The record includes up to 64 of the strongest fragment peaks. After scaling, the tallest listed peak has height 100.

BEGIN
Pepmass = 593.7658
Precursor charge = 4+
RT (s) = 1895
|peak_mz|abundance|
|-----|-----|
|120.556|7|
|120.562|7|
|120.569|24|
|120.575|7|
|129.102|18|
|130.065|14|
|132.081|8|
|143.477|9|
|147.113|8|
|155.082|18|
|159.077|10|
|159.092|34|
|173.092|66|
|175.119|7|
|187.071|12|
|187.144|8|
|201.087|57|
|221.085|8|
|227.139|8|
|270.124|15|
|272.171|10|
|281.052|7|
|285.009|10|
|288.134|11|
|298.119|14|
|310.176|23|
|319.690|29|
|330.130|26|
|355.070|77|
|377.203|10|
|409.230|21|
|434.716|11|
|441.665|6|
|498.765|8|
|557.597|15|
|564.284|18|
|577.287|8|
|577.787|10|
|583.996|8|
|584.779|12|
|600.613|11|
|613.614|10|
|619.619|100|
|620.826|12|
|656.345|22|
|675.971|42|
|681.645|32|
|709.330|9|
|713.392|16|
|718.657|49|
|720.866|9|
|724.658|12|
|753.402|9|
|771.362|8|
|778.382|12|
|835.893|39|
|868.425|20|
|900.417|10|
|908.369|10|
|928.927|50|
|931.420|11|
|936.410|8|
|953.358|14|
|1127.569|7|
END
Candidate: AEEWGEDDEAIMKN(deam)DTKHPR 0.99
Mods: deamidation on N14
Monoisotopic mass: 2371.0387 Da
Explained intensity: 57%
Backbone bonds with an ion: 17 of 19
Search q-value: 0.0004
Source protein: Condensin complex subunit dpy-26 (dpy-26, G5EGE9)
Order not shown by the fragments: A1-E2, T16-K17
Annotated peaks: internal-GE-CO (159.077), imm W (159.092), a2 (173.092), y1 (175.119), internal-GE (187.071), b2 (201.087), y2 (272.171), y5^2 (319.690), b3 (330.130), y6^2 (377.203), y3 (409.230), y7^2 (434.716), y8^2 (498.765), y14^3 (557.597), y9^2 (564.284), y15^3 (600.613), y16^3 (619.619), y10^2 (620.826), y11^2 (656.345), y17^3 (681.645), y12^2 (720.866), y18^3 (724.658), y6 (753.402), y13^2 (778.382), y14^2 (835.893), y7 (868.425), y15^2 (900.417), y16^2 (928.927), y9 (1127.569)

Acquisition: Sample source (organism): Caenorhabditis elegans. Recorded for this sample: treatment: BS3 cross-linking; dose: 0.5 mM BS3; extract: in-gel trypsin digest of cross-linked bands. Peptides were produced with trypsin as the protease. For these measurements the instrument was Orbitrap Ascend.